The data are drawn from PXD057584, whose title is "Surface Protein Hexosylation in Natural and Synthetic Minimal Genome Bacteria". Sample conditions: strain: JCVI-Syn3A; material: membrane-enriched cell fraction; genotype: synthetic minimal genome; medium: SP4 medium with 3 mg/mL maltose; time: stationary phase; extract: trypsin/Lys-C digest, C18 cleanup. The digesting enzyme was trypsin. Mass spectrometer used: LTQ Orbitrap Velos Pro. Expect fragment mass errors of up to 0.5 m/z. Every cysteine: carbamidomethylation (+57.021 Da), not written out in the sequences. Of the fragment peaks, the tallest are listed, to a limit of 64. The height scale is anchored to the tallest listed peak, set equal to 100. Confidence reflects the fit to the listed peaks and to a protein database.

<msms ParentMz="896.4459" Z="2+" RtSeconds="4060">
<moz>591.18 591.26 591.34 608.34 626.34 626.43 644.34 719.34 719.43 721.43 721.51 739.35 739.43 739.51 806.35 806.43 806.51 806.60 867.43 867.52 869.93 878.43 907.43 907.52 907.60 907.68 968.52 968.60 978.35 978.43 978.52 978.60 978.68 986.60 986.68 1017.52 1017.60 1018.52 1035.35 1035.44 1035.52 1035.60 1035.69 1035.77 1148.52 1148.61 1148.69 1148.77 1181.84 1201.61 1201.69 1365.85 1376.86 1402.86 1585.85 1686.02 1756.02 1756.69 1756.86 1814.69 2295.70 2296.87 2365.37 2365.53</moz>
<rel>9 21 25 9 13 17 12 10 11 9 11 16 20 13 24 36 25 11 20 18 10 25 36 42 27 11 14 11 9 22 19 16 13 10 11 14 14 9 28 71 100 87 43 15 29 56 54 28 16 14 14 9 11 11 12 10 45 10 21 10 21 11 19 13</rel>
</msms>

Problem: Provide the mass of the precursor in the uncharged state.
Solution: It is 1790.877 Da, since (m/z − 1.00728) × 2 gives that value.

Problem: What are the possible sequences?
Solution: STINDILGATSQSNTNR (confident, 99%)

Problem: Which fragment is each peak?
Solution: 591.34 = y5; 626.43 = b6-H2O; 644.34 = b6; 719.43 = y6; 739.43 = b7-H2O; 806.43 = y7; 867.43 = b9-H2O; 907.52 = y8; 968.52 = b10-H2O; 978.43 = y9; 986.68 = b10; 1017.52 = y10-H2O; 1035.52 = y10; 1148.61 = y11; 1201.61 = b12; 1376.86 = y13; 1402.86 = b14; 1585.85 = y15-H2O

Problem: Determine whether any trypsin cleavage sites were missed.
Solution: The peptide contains none.

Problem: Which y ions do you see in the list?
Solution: y5, y6, y7, y8, y9, y10, y11 and y13.